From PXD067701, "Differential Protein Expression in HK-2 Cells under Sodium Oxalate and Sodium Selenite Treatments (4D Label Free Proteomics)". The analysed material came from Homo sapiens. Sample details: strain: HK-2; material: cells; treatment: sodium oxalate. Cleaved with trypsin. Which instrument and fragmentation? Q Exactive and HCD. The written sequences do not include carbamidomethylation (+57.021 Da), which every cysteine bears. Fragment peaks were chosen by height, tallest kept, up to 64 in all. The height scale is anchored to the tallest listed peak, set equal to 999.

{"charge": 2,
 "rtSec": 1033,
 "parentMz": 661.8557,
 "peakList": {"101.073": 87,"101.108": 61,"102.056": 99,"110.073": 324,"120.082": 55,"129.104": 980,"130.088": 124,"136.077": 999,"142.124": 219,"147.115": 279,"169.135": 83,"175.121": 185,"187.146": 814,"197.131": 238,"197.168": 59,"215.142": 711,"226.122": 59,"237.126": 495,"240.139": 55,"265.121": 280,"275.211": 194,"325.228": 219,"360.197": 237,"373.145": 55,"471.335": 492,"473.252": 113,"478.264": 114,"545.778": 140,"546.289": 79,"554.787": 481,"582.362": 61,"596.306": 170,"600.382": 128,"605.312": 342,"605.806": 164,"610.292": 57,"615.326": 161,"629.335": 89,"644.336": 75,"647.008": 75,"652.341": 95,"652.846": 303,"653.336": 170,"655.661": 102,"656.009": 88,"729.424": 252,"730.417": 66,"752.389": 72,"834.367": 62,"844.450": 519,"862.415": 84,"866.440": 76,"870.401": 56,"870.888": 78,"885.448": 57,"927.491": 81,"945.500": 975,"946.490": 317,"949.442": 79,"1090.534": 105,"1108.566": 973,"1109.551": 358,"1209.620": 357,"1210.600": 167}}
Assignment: ITYTDEEPVKK
Estimated confidence: near certain
Alternative assignments: none in contention
Modifications: none; Monoisotopic mass: 1321.6765 Da; Share of listed intensity explained: 75%; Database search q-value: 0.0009; From protein: Heterogeneous nuclear ribonucleoprotein D-like (HNRNPDL, O14979); Observed mass: 1321.697 Da
Labelled peaks:
  101.108 immonium K
  102.056 immonium E
  129.104 y1-H2O
  130.088 y1-NH3
  136.077 immonium Y
  147.115 y1
  187.146 a2
  197.131 b2-H2O
  215.142 b2
  237.126 int. TY-CO
  265.121 int. TY
  275.211 y2
  325.228 int. PVK
  360.197 b3-H2O
  471.335 y4
  473.252 y8²⁺
  545.778 y9-H2O²⁺
  554.787 y9²⁺
  596.306 y10-H2O²⁺
  600.382 y5
  605.312 y10²⁺
  652.846 parent-H2O²⁺
  653.336 parent-NH3²⁺
  729.424 y6
  834.367 b7-H2O
  844.450 y7
  927.491 y8-H2O
  945.500 y8
  1108.566 y9
  1209.620 y10